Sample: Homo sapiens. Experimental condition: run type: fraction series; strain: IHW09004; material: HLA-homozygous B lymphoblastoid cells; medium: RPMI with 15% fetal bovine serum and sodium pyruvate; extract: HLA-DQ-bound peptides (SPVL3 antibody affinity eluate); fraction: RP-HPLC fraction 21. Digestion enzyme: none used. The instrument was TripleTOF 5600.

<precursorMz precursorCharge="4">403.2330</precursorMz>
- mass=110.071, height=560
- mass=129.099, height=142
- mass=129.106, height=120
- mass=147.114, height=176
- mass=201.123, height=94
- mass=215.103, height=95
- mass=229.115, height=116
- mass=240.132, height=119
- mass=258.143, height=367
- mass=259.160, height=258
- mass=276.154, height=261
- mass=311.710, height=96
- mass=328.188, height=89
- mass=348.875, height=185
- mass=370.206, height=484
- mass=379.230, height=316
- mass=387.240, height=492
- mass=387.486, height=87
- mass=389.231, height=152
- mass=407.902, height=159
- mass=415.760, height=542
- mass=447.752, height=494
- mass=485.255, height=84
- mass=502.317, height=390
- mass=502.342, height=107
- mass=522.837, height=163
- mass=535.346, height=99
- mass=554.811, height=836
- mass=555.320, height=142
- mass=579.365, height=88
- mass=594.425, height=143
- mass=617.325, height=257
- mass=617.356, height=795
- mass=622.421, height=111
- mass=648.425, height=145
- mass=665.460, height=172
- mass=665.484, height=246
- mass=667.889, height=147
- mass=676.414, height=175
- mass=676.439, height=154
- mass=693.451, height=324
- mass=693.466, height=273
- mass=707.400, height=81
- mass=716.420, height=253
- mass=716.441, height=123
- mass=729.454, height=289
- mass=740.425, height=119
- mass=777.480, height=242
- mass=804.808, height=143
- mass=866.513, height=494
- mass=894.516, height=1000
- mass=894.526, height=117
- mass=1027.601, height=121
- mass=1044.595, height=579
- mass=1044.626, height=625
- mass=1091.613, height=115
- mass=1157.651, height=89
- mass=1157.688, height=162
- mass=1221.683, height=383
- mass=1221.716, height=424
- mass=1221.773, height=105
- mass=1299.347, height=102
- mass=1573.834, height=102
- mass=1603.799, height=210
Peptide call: RRM[Oxidation]LLAHVDLIEK (secure, 99%)
Modified residues: oxidation on M3 | Chemical formula: C70H124N22O19S | Theoretical neutral mass: 1608.9134 Da | Share of listed intensity explained: 50% | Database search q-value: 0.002 | Source protein: DNA-directed RNA polymerases I, II, and III subunit RPABC5 (POLR2L, P62875) | Residues: 46-58
Matched peaks: 147.11: y(1); 276.15: y(2); 502.32: y(4); 617.36: y(5); 716.42: y(6); 379.23: b(6)^2; 894.52: b(7); 447.75: b(7)^2; 554.81: b(9)^2; 370.21: b(9)^3; 1221.68: b(10); 407.90: b(10)^3; 667.89: b(11)^2; 258.14: y(2)-H2O; 555.32: b(4)-H2O; 693.45: b(6)-CH4SO; 740.43: b(6)-NH3; 1157.69: b(10)-CH4SO; 866.51: a(7); 215.10: int. VD; 328.19: int. VDL; 110.07: imm. H